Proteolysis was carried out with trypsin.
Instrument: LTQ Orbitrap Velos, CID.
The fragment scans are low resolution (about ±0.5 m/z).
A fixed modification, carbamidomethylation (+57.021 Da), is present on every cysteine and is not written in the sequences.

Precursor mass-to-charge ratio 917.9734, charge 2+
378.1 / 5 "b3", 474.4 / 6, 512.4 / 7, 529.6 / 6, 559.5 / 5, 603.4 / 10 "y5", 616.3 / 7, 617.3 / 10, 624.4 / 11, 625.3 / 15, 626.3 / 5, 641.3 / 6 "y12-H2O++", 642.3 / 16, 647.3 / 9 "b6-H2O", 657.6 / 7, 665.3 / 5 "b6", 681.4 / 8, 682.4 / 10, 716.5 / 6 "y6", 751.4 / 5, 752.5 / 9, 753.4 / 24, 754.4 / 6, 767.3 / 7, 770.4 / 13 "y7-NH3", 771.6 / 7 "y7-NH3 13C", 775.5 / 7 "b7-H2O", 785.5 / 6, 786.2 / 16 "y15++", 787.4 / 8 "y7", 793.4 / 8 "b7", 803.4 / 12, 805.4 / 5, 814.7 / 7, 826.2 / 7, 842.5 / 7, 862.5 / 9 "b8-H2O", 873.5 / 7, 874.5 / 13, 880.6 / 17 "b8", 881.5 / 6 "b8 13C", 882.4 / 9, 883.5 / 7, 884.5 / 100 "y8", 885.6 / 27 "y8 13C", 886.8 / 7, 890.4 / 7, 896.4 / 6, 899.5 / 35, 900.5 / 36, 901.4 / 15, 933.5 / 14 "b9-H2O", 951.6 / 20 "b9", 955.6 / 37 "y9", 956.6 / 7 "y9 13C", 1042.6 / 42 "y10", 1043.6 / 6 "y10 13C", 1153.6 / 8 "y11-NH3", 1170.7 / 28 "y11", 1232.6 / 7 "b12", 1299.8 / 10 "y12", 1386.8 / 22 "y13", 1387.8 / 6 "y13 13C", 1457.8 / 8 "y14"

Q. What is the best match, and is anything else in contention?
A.
- TYLASEQSAPALDLLDK, probability 0.99

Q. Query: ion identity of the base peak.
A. m/z 884.5 is y8: the last 8 residues (PALDLLDK), charge 1+.